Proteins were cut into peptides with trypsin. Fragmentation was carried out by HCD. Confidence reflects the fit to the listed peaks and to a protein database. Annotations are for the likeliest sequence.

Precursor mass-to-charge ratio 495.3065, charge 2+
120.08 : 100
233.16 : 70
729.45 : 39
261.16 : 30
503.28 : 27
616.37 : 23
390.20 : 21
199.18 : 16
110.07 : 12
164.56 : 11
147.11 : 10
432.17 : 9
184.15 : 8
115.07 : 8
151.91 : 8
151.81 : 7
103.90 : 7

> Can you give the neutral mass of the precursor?
988.598 Da, where the mass equals 2 times (m/z − 1.00728).

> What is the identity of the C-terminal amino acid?
Lysine, written K.

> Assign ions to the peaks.
147.11 [y1 +K], 390.20 [y3 +NE], 503.28 [y4 +I], 616.37 [y5 +I], 729.45 [y6 +I], 261.16 [b2 +FL], 233.16 [a2], 120.08 [imm(F)]

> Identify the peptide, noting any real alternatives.
FLIIINEK (99%)

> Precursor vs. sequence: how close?
Error +2.8 ppm vs. calculated m/z 495.3051.

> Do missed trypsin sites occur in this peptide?
It has none.